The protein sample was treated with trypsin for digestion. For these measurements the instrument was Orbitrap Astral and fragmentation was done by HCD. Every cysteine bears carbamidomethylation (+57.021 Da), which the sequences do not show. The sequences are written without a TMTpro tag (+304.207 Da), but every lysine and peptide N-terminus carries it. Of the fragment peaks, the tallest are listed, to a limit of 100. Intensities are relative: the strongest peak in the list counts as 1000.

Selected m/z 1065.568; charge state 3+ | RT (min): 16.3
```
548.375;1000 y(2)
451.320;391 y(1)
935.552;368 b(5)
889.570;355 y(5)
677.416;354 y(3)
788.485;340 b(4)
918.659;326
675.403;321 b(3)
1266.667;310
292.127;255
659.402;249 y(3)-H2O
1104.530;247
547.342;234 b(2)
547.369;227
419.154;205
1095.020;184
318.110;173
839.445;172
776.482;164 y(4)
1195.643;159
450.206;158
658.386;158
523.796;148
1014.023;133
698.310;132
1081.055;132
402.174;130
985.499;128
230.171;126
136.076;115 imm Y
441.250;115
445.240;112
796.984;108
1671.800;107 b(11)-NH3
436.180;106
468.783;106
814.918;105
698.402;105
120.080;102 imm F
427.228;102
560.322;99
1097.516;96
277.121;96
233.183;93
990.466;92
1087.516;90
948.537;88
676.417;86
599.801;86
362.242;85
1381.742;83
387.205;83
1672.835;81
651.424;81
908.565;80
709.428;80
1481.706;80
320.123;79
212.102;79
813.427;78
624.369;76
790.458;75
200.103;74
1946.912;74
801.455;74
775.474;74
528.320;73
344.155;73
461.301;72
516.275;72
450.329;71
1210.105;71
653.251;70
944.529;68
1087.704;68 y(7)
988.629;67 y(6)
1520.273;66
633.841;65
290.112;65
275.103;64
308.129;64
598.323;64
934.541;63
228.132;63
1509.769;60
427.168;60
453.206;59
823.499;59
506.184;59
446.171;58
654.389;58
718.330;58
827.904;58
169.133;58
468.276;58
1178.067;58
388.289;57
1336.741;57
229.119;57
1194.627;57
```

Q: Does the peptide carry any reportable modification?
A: Yes: oxidation on M7.

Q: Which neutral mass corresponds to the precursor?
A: Evaluating 3 × (m/z − 1.00728) gives 3193.682 Da.

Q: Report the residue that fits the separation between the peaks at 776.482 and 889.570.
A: A gap of 113.088 fits leucine or isoleucine (L/I), residue mass 113.084.

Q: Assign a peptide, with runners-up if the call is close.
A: LEQLFEM(ox)ADQYQYQVVLVEPK - confident